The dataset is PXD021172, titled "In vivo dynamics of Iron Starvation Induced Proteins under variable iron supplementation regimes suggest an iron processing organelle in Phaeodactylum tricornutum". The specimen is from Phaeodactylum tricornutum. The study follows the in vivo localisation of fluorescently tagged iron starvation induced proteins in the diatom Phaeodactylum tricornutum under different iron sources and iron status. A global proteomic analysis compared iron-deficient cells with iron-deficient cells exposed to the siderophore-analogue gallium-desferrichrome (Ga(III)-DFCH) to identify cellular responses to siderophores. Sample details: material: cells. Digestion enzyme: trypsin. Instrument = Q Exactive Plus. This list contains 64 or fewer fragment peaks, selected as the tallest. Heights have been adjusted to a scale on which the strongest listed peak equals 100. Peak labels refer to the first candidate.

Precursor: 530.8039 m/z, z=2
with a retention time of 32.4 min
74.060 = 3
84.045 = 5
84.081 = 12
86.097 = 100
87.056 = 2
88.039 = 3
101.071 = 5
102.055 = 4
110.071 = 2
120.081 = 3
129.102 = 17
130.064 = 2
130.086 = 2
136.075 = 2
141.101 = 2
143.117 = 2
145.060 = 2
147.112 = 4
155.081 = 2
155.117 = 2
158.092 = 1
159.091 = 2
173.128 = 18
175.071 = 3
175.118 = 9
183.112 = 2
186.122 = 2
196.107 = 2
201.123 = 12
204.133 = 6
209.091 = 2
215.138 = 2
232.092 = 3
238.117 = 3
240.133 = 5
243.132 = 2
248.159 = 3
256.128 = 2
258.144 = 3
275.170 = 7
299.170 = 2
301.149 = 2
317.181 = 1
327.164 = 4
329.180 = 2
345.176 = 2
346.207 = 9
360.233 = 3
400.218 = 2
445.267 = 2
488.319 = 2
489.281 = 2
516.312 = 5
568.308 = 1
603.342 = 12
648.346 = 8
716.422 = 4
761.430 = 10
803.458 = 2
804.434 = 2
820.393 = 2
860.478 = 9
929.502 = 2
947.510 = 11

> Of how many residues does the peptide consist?
A total of 12 residues.

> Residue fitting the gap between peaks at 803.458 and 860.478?
The separation is 57.020, consistent with glycine (G) at residue mass 57.021.

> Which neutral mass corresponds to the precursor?
It is 1059.593 Da, since (m/z − 1.00728) × 2 gives that value.

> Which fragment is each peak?
147.112 (y1); 204.133 (y2); 275.170 (y3); 346.207 (y4); 516.312 (y6); 603.342 (y7); 716.422 (y8); 803.458 (y9); 860.478 (y10); 947.510 (y11); 201.123 (b2); 258.144 (b3); 345.176 (b4); 129.102 (y1-H2O); 130.086 (y1-NH3); 186.122 (y2-H2O); 329.180 (y4-NH3); 929.502 (y11-H2O); 183.112 (b2-H2O); 240.133 (b3-H2O); 327.164 (b4-H2O); 173.128 (a2); 317.181 (a4); 145.060 (internal SG); 232.092 (internal SGS); 84.081 (K-NH3 immonium); 86.097 (L/I immonium)

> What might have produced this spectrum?
ISGSLSGLAAGK (very high)